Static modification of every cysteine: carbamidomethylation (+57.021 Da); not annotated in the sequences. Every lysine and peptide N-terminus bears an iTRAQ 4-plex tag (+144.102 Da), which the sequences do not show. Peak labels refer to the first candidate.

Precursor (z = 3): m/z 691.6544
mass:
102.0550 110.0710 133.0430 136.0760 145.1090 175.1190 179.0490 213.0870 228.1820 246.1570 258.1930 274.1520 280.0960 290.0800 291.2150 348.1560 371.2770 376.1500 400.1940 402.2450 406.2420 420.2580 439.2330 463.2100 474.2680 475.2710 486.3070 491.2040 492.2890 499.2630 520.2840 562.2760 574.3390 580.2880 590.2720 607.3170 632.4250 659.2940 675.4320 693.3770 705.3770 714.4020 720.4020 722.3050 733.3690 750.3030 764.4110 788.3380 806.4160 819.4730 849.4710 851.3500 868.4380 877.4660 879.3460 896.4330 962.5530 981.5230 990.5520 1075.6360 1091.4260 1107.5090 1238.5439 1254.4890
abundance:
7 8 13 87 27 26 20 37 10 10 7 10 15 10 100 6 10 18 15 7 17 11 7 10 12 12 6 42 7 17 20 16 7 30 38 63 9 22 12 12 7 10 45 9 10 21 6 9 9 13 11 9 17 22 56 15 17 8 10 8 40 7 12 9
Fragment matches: 102.0550 (immonium E), 133.0430 (immonium C(cam)), 136.0760 (immonium Y), 145.1090 (intact tag), 213.0870 (int PD), 246.1570 (a1), 274.1520 (b1), 290.0800 (int CE), 291.2150 (y1), 376.1500 (int PDY), 406.2420 (y2), 463.2100 (a3), 491.2040 (b3), 520.2840 (y3), 562.2760 (a4), 590.2720 (b4), 607.3170 (y4), 720.4020 (y5), 722.3050 (a5), 750.3030 (b5), 819.4730 (y6), 851.3500 (a6), 879.3460 (b6), 1091.4260 (b8), 1254.4890 (b9)
Best candidate: EGCVCEPDYVLSNDK
Probability: 99%
Mods: only the fixed ones
Monoisotopic mass: 2071.9434 Da
Precursor mass error: -1.0 ppm
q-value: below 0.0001
Order not fixed by the main ion series: G2-C3, P7-D8

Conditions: Sample source (organism): Mus musculus. Digestion: trypsin. Instrument of acquisition: Q Exactive.